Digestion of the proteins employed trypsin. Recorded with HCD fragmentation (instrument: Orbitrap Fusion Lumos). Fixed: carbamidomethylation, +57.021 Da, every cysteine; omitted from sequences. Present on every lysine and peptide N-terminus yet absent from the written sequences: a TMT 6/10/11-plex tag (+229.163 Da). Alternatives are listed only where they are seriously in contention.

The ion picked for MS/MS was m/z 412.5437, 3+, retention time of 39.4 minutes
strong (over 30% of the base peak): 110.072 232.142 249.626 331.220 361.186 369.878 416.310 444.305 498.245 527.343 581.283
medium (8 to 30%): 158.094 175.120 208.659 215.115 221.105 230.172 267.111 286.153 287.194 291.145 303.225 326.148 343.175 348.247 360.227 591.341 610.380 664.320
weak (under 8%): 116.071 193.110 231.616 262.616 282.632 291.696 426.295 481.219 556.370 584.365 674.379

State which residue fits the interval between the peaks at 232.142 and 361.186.
The observed gap, 129.044, agrees with the residue mass of glutamate (E), 129.043.

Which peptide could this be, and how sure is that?
TIM[Oxidation]M[Oxidation]HEGR
Match confidence: high

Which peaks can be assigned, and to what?
361.186: y3
444.305: b2
331.220: b1
110.072: Imm-H
232.142: y2
498.245: y4
249.626: y4^2
527.343: b3-64
416.310: a2
581.283: y5-64
175.120: y1
230.172: whole tag
158.094: y1-17
303.225: a1
343.175: y3-18
591.341: b3
267.111: int HE
215.115: y2-17
426.295: b2-18
674.379: b4-64
481.219: y4-17

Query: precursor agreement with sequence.
By calculation the m/z is 412.5406, which means an error of +7.4 ppm.

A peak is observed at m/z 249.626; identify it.
The ion at m/z 249.626 is y4^2, corresponding to the last 4 residues (HEGR), charge 2+.

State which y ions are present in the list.
y1, y2, y3 and y4.

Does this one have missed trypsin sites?
No site was missed.